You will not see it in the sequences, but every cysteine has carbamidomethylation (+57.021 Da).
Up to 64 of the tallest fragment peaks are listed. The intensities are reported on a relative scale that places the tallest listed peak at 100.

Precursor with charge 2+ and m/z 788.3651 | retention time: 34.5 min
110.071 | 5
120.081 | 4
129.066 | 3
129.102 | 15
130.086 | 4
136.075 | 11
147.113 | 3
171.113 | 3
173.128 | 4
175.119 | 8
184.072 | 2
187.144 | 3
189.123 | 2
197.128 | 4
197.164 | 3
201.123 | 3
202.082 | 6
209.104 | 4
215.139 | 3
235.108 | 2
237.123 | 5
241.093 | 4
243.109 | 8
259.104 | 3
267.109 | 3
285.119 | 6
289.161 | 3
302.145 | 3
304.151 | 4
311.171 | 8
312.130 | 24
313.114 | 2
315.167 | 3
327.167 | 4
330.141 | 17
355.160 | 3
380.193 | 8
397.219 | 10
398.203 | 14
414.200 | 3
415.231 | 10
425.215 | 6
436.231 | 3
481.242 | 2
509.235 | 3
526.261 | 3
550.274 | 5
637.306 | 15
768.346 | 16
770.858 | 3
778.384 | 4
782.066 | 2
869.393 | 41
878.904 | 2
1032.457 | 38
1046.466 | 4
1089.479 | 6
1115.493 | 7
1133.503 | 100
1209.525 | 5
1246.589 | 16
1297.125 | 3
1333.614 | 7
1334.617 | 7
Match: AGNSITYTMSNFNR
Match probability: 0.99
Mods: none | Formula: C66H102N20O23S | Precursor mass error: +0.6 ppm | Explained intensity: 72% | Observed mass: 1574.716 Da | Order not fixed by the main ion series: A1-G2
Fragment assignments:
| m/z | ion |
|---|---|
| 1133.50 | y9 |
| 869.39 | y7 |
| 1032.46 | y8 |
| 312.13 | b4-H2O |
| 330.14 | b4 |
| 768.35 | y6 |
| 1246.59 | y10 |
| 637.31 | y5 |
| 136.08 | immonium Y |
| 243.11 | b3 |
| 175.12 | y1 |
| 1334.62 | y11 M+1 |
| 1115.49 | y9-H2O |
| 1333.61 | y11 |
| 425.22 | b5-H2O |
| 202.08 | internal NS |
| 550.27 | y4 |
| 241.09 | internal GNS-H2O |
| 173.13 | internal SI-CO |
| 197.13 | internal IT-H2O |
| 120.08 | immonium F |
| 526.26 | b6-H2O |
| 315.17 | internal NSI |
| 129.07 | b2 |
| 215.14 | internal IT |
| 436.23 | y3 |
| 289.16 | y2 |
| 187.14 | internal IT-CO |
| 201.12 | internal SI |
| 302.15 | a4 |
| 259.10 | internal GNS |
| 184.07 | internal NS-H2O |
| 313.11 | b4-NH3 |

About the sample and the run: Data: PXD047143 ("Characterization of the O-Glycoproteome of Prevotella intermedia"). The sample was sourced from Prevotella intermedia ATCC 25611 = DSM 20706. The sample: strain: ATCC 25611. The protease used was trypsin. Instrument of acquisition: Orbitrap Fusion Lumos.